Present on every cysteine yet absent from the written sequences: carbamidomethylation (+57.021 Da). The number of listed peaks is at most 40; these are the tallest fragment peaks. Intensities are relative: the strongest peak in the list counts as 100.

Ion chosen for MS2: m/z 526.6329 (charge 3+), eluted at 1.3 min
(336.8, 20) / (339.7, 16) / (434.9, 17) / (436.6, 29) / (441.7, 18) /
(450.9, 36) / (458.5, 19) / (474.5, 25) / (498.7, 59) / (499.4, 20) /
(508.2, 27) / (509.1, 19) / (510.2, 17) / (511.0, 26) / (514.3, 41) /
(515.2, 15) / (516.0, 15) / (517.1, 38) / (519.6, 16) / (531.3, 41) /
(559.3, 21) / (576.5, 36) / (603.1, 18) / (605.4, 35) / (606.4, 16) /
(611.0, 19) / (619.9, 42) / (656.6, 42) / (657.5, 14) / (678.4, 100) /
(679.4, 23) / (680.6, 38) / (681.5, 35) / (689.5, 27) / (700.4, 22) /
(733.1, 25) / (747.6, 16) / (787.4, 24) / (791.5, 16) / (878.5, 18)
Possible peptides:
- LSDREVSLFSILAK: firm
Mods: none
Elemental formula: C71H120N18O22
Calculated mass: 1576.8825 Da
Share of listed intensity explained: 32%
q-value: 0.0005
Peaks accounted for:
339.7  y_6²⁺
450.9  b_8²⁺
531.3  y_5
678.4  y_6
679.4  y_6 13C
689.5  y_12²⁺
700.4  b_6
733.1  y_13²⁺
787.4  b_7
791.5  y_7
878.5  y_8

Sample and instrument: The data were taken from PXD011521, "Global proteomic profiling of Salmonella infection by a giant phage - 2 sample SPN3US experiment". Enzyme used for proteolysis: trypsin. Instrument for these spectra: LTQ Orbitrap Velos. Fragment tolerance: 0.5 m/z.